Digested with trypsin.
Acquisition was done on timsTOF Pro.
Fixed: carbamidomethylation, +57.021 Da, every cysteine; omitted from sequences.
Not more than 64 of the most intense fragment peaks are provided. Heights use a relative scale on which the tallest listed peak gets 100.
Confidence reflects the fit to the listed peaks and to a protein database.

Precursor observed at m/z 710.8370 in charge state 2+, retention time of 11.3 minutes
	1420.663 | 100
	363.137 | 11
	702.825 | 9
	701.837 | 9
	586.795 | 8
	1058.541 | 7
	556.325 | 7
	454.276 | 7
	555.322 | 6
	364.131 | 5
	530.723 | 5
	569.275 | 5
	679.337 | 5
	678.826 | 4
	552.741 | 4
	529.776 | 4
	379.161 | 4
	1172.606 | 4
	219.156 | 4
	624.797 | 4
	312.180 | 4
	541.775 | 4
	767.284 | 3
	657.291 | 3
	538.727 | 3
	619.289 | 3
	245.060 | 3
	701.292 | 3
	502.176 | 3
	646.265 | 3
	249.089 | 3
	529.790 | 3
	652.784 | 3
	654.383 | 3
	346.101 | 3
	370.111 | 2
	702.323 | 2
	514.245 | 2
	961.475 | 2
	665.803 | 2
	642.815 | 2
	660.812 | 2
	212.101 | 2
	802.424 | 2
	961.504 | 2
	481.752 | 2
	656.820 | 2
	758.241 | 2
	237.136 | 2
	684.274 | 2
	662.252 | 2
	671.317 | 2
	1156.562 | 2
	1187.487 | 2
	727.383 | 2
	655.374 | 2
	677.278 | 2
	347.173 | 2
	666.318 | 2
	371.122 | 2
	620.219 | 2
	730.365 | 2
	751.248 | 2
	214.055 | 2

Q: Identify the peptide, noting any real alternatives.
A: TM[+15.9949]NPCFVTHVAK
Match confidence: 0.99
Competing matches: nothing close

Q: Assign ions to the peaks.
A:
m/z 249.089: b2
m/z 346.101: b3-NH3
m/z 363.137: b3
m/z 454.276: y4
m/z 529.776: y9^2
m/z 552.741: b9^2
m/z 555.322: y5
m/z 586.795: y10^2
m/z 620.219: b5
m/z 654.383: y6
m/z 701.837: p-H2O^2
m/z 702.323: p-NH3^2
m/z 767.284: b6
m/z 961.504: y8
m/z 1058.541: y9
m/z 1172.606: y10
m/z 1420.663: p

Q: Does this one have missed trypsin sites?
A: No missed cleavages.

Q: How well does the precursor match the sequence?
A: Calculation gives m/z 710.8392, hence an error of -3.1 ppm.

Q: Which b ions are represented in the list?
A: b2, b3, b5, b6 and b9.